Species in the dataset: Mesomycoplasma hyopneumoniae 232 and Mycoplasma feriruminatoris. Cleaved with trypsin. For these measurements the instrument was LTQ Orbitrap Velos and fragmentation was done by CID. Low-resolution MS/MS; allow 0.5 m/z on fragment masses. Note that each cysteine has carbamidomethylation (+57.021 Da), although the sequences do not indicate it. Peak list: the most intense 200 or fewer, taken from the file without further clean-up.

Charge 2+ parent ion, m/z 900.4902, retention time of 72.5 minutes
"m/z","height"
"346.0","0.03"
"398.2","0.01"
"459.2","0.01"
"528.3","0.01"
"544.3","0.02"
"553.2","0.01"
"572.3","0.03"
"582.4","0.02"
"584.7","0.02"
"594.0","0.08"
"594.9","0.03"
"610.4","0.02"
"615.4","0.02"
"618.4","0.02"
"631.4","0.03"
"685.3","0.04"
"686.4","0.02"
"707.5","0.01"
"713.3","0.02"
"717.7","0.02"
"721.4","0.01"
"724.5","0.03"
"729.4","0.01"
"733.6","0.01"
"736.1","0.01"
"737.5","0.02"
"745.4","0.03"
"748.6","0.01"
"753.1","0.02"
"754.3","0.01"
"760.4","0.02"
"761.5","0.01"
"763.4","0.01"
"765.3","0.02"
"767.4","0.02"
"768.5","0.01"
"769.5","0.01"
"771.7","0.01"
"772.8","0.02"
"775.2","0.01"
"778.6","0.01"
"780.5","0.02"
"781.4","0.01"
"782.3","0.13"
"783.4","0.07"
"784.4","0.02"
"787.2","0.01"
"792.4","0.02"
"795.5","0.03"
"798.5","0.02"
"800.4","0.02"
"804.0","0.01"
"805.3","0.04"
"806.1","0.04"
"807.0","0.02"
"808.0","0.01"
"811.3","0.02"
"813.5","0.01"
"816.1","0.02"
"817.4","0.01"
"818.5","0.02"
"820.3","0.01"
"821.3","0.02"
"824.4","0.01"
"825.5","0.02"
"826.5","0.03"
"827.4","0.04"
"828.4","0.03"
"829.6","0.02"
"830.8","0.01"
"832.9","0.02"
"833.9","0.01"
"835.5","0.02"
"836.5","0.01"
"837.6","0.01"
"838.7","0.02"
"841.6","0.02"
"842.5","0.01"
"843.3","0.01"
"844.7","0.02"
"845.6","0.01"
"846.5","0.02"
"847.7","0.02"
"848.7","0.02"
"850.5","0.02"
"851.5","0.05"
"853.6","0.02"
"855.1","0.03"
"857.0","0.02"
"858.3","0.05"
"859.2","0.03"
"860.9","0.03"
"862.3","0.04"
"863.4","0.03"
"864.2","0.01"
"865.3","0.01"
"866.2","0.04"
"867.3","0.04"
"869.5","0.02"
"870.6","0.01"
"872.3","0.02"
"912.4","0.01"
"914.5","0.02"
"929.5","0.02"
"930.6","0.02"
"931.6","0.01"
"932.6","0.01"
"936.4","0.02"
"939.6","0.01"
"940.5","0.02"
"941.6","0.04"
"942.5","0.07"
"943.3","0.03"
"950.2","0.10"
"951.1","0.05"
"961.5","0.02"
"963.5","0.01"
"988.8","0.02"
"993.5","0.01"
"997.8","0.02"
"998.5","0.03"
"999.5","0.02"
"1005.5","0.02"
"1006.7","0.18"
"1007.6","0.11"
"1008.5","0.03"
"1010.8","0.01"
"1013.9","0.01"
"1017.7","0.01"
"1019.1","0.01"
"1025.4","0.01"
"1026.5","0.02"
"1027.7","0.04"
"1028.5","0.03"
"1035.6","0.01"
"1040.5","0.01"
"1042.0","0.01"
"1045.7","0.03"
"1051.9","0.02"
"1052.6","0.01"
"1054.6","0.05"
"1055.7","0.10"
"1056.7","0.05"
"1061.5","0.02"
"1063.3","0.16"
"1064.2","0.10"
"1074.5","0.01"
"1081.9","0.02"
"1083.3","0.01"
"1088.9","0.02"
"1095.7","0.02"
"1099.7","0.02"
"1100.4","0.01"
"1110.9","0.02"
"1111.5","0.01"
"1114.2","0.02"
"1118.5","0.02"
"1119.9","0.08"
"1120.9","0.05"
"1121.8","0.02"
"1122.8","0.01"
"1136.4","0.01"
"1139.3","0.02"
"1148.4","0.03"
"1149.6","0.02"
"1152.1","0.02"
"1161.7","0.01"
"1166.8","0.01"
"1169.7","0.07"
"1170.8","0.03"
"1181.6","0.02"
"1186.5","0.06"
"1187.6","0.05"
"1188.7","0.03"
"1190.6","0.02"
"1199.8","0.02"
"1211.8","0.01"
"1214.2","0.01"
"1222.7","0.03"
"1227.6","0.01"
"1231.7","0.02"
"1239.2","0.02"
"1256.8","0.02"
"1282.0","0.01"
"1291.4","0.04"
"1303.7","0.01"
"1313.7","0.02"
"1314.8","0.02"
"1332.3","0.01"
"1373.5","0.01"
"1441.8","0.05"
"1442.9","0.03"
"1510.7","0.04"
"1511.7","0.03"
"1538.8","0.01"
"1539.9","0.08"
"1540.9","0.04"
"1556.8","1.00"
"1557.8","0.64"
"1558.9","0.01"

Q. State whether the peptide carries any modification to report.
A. No, none to report.

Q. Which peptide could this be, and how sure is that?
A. RLQVINAFINSGQDPK (prob. 0.99)

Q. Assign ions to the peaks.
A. 544.3 y5, 582.4 a5, 610.4 b5, 631.4 y6, 724.5 b6, 745.4 y7, 767.4 a7, 795.5 b7, 942.5 b8, 943.3 b8 isotope, 1005.5 y9, 1055.7 b9, 1056.7 b9 isotope, 1169.7 b10, 1170.8 b10 isotope, 1256.8 b11, 1441.8 b13, 1442.9 b13 isotope, 1539.9 b14-NH3, 1540.9 b14-NH3 isotope, 1556.8 b14, 1557.8 b14 isotope

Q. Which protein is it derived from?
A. DNA-directed RNA polymerase subunit beta' (rpoC, Q5ZZS2, Mesomycoplasma hyopneumoniae), residues 302 to 317.

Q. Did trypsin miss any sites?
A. 1, on the C-terminal side of R1.

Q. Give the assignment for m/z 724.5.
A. The peak at m/z 724.5 belongs to b6, i.e. the first 6 residues (RLQVIN), charge 1+.